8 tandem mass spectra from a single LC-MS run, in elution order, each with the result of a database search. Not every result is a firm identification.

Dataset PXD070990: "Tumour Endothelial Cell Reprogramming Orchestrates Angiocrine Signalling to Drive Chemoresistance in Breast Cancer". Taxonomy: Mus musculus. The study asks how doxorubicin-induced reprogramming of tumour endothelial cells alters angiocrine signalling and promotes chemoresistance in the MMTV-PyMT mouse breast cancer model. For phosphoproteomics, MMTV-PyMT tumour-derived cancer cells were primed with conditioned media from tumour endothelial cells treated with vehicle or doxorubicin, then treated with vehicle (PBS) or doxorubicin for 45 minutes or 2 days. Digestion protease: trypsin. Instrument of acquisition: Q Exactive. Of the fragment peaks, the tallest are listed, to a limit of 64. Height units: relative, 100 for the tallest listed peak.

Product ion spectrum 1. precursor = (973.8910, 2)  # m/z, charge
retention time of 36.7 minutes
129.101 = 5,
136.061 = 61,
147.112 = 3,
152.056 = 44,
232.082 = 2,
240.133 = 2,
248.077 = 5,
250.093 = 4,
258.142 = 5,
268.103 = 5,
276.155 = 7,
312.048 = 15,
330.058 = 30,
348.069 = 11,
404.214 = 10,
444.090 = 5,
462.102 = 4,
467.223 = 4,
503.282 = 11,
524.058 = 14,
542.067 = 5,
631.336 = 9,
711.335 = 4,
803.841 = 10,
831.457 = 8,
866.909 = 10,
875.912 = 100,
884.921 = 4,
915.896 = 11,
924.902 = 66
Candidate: LESHGS[Phospho]S[Phospho]EESLQVQEK
Est. probability: 0.70
Also possible: LES[Phospho]HGSS[Phospho]EESLQVQEK, probability 0.10; LES[Phospho]HGS[Phospho]SEESLQVQEK, probability 0.05; LESHGS[Phospho]SEES[Phospho]LQVQEK, probability 0.05
Peak assignments, taking the likeliest candidate: {"y1-H2O": 129.101, "y1": 147.112, "y2-H2O": 258.142, "y2": 276.155, "y3": 404.214, "b4": 467.223, "y4": 503.282, "y5": 631.336, "y14-H3PO4 2+": 803.841, "y7": 831.457, "parent-H3PO4 2+": 924.902}

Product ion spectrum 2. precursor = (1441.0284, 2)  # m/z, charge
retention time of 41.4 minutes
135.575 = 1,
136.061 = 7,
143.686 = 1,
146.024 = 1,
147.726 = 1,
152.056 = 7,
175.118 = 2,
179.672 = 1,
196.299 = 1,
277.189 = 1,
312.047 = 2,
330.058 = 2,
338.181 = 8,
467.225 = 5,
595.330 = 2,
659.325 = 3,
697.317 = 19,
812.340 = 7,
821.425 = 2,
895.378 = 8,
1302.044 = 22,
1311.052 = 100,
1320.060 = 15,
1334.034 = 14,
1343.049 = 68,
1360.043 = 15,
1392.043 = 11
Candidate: GLM[Oxidation]AGGRPEGQYS[Phospho]EDEDT[Phospho]DTEEYR
Est. probability: 0.60
Also possible: GLM[Oxidation]AGGRPEGQY[Phospho]SEDEDT[Phospho]DTEEYR, probability 0.20; GLM[Oxidation]AGGRPEGQY[Phospho]S[Phospho]EDEDTDTEEYR, probability 0.05
Peak assignments, taking the likeliest candidate: {"y1": 175.118, "y2": 338.181, "y3": 467.225, "b7-CH4SO": 595.330, "b7": 659.325, "y5": 697.317, "y6": 812.340, "b9-CH4SO": 821.425, "y7-H3PO4": 895.378, "parent-H3PO4 2+": 1392.043}

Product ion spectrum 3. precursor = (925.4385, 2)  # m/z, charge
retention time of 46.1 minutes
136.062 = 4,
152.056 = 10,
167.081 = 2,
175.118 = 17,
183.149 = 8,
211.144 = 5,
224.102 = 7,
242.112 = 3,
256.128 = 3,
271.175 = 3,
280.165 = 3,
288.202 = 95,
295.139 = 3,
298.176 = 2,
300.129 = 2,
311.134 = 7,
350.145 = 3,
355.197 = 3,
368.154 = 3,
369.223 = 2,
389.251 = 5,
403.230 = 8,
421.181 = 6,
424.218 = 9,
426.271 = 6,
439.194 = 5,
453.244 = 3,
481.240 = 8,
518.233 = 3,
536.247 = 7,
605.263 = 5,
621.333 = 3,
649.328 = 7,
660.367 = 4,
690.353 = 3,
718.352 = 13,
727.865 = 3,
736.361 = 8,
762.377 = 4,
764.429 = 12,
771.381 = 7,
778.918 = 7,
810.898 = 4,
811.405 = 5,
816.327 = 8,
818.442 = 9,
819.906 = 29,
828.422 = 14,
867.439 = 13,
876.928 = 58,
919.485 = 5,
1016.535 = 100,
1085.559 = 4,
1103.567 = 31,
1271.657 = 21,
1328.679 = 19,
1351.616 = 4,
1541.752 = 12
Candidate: LPSGS[Phospho]GPASPTTGSAVDIR
Est. probability: 0.99
Peak assignments: {"y1": 175.118, "a2": 183.149, "b2": 211.144, "internal PSG-H2O": 224.102, "internal PSG": 242.112, "internal PAS": 256.128, "y2-NH3": 271.175, "b3-H2O": 280.165, "y2": 288.202, "b3": 298.176, "b4": 355.197, "y3": 403.230, "b5-H3PO4": 424.218, "b6-H3PO4": 481.240, "b8-H3PO4": 649.328, "y6": 660.367, "y16-H3PO4 2+": 727.865, "b9-H3PO4": 736.361, "y17-H3PO4 2+": 771.381, "b9-H2O": 816.327, "y8": 818.442, "y18-H3PO4 2+": 819.906, "y9": 919.485, "y10": 1016.535, "y11-H2O": 1085.559, "y11": 1103.567, "y13": 1271.657, "y14": 1328.679, "y17-H3PO4": 1541.752}

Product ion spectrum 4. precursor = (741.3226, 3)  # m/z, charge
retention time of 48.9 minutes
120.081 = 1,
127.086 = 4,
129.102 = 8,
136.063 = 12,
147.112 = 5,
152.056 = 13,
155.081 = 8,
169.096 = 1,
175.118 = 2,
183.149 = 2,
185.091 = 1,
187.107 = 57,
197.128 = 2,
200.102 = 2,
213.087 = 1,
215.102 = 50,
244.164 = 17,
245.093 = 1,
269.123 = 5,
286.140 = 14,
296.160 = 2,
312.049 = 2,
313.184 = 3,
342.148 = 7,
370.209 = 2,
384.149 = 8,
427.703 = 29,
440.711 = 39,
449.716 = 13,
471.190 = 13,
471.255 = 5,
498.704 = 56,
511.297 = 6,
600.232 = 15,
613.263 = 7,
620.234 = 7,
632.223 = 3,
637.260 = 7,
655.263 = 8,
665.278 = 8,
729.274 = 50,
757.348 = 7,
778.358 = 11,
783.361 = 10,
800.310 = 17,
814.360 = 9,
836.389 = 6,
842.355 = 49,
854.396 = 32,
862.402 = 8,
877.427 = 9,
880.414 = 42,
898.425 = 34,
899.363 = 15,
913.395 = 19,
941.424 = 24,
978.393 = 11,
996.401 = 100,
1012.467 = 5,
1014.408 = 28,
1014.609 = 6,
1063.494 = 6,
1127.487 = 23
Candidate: DVAPPM[Oxidation]EEEIVPGNDTTS[Phospho]PK
Est. probability: 0.90
Also possible: DVAPPM[Oxidation]EEEIVPGNDTT[Phospho]SPK, probability 0.05
Peak assignments, taking the likeliest candidate: {"internal PG-CO": 127.086, "y1-H2O": 129.102, "y1": 147.112, "internal PG": 155.081, "internal AP": 169.096, "a2": 187.107, "internal VP": 197.128, "b2": 215.102, "y2": 244.164, "internal PM[Oxidation]": 245.093, "internal PGN": 269.123, "b3": 286.140, "y3-H3PO4": 313.184, "internal PPM[Oxidation]": 342.148, "internal PGND": 384.149, "y9-H3PO4 2+": 449.716, "internal PPM[Oxidation]E": 471.190, "y9 2+": 498.704, "internal PPM[Oxidation]EE": 600.232, "y5": 613.263, "internal PM[Oxidation]EEE": 632.223, "internal PPM[Oxidation]EEE": 729.274, "y9-H3PO4": 898.425, "y9-H2O": 978.393, "y9": 996.401, "b9": 1014.408, "b10-CH4SO": 1063.494, "b10": 1127.487}

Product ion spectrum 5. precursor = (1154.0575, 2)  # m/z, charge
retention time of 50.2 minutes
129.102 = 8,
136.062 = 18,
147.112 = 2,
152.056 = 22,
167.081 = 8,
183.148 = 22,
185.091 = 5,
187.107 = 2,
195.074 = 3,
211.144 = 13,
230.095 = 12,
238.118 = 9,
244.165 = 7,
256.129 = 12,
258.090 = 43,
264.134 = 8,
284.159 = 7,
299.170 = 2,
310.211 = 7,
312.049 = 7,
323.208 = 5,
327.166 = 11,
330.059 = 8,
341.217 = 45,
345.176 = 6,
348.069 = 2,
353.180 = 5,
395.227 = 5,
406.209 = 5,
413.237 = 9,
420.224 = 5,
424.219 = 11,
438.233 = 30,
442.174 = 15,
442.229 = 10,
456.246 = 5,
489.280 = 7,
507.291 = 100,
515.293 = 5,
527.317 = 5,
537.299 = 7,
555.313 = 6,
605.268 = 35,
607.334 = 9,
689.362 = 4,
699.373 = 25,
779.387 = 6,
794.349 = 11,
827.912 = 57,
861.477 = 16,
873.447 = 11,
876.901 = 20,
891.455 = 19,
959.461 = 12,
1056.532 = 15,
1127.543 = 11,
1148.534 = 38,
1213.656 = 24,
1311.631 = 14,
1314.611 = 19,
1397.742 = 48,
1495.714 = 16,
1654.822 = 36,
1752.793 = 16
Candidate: VSSAPIPC[Carbamidomethyl]PSPSPAPSAVPS[Phospho]PPK
Est. probability: 0.99
Peak assignments: {"y1-H2O": 129.102, "y1": 147.112, "internal PS-H2O": 167.081, "internal PI-CO": 183.148, "internal PS": 185.091, "b2": 187.107, "internal PI": 211.144, "internal PC[Carbamidomethyl]-CO": 230.095, "y2": 244.165, "b3-H2O": 256.129, "internal PC[Carbamidomethyl]": 258.090, "y3-H2O": 323.208, "b4-H2O": 327.166, "y3": 341.217, "b4": 345.176, "internal PSPA": 353.180, "b5-H2O": 424.219, "internal PC[Carbamidomethyl]PS": 442.174, "b5": 442.229, "y5-H3PO4": 507.291, "y11-H3PO4 2+": 515.293, "a6": 527.317, "b6-H2O": 537.299, "b6": 555.313, "y5": 605.268, "y13-H3PO4 2+": 607.334, "y15-H3PO4 2+": 699.373, "y16-H3PO4 2+": 779.387, "y17-H3PO4 2+": 827.912, "y9-H3PO4": 861.477, "y17 2+": 876.901, "y9": 959.461, "y11": 1127.543, "y13-H3PO4": 1213.656, "y13": 1311.631, "y15-H3PO4": 1397.742, "y15": 1495.714, "y17-H3PO4": 1654.822, "y17": 1752.793}

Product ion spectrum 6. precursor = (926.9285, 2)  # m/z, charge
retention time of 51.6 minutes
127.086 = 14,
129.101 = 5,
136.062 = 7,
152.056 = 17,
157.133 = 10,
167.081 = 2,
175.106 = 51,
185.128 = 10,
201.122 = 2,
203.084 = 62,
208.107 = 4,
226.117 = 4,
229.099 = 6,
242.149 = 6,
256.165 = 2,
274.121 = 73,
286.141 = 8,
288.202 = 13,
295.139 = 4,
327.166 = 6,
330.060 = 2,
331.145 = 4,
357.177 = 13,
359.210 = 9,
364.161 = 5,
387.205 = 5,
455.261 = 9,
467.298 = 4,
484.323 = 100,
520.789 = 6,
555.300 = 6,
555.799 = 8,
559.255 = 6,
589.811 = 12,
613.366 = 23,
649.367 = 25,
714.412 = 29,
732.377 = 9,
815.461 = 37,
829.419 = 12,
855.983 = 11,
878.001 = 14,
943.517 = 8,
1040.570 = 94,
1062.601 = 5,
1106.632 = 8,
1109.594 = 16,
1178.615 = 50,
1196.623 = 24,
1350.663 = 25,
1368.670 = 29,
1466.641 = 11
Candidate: AMALGDSS[Phospho]PQTTEPVLR
Est. probability: 0.99
Peak assignments: {"internal AL-CO": 157.133, "internal AL": 185.128, "b2": 203.084, "internal PQ": 226.117, "internal ALG": 242.149, "b3": 274.121, "internal LGD": 286.141, "y2": 288.202, "internal PQT": 327.166, "internal ALGD": 357.177, "a4": 359.210, "b4": 387.205, "y4-NH3": 467.298, "y4": 484.323, "y9 2+": 520.789, "y10-H3PO4 2+": 555.300, "y10-H3PO4 2+ isotope": 555.799, "b6": 559.255, "y5": 613.366, "y6": 714.412, "y7": 815.461, "y8": 943.517, "y9": 1040.570, "y10-H3PO4": 1109.594, "y11-H3PO4": 1196.623, "y13-H3PO4": 1368.670, "y13": 1466.641}

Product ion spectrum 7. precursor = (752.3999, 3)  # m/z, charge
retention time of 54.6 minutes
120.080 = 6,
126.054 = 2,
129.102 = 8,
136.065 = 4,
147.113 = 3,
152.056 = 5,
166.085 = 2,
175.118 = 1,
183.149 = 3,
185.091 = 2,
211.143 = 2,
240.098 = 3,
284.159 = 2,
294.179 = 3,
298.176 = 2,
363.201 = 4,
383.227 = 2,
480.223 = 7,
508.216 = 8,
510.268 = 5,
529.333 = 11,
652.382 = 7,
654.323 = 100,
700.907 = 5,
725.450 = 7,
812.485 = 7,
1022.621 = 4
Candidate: QQS[Phospho]FGVKPPPSPLSPVPSVVK
Est. probability: 0.85
Also possible: QQSFGVKPPPS[Phospho]PLSPVPSVVK, probability 0.05
Peak assignments, taking the likeliest candidate: {"imm. F": 120.080, "y1-H2O": 129.102, "y1": 147.113, "b2-NH3": 240.098, "internal SPV": 284.159, "internal PVP": 294.179, "internal SPL": 298.176, "internal VPSV": 383.227, "y5": 529.333, "y13 2+": 652.382, "y14 2+": 700.907, "y7": 725.450, "y8": 812.485, "y10": 1022.621}

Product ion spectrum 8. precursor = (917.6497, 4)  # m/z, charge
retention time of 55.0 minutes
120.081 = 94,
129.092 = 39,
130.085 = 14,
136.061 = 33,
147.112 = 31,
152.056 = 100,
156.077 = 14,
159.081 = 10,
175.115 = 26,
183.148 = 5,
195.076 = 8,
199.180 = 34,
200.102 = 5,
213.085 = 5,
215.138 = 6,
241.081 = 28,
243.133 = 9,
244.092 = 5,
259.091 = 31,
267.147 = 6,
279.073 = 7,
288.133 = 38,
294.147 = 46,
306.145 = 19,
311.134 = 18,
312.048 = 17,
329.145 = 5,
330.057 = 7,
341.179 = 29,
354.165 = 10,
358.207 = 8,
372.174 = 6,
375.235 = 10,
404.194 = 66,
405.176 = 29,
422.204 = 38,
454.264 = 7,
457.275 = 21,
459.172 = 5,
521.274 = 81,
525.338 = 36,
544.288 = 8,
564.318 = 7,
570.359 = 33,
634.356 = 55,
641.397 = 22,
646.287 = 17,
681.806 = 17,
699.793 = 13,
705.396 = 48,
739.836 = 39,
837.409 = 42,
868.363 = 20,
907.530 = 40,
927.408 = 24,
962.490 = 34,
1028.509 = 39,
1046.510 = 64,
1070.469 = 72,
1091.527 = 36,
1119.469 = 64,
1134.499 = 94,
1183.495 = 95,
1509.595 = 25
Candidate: ASFFAAS[Phospho]DENHRPLS[Phospho]AASNSDQLEEQALVQM[Oxidation]K
Est. probability: 0.30
Also possible: ASFFAAS[Phospho]DENHRPLSAAS[Phospho]NSDQLEEQALVQM[Oxidation]K, probability 0.25; ASFFAASDENHRPLS[Phospho]AAS[Phospho]NSDQLEEQALVQM[Oxidation]K, probability 0.10; ASFFAAS[Phospho]DENHRPLSAASNS[Phospho]DQLEEQALVQM[Oxidation]K, probability 0.10
Peak assignments, taking the likeliest candidate: {"imm. F": 120.081, "y1-NH3": 130.085, "y1": 147.112, "internal QA": 200.102, "internal LE-CO": 215.138, "internal EE-H2O": 241.081, "internal LE": 243.133, "internal EN": 244.092, "internal EE": 259.091, "b3-H2O": 288.133, "y2": 294.147, "b3": 306.145, "internal EQA-H2O": 311.134, "internal EQA": 329.145, "internal LEE-H2O": 354.165, "y3-CH4SO": 358.207, "internal LEE": 372.174, "y3-H2O": 404.194, "y3-NH3": 405.176, "y3": 422.204, "y4-CH4SO": 457.275, "y4": 521.274, "y5-CH4SO": 570.359, "y5": 634.356, "y6-CH4SO": 641.397, "y6": 705.396, "y8": 962.490, "y19-H2O 2+": 1070.469, "y9": 1091.527, "b21-H3PO4 2+": 1119.469, "b22-H3PO4 2+": 1183.495}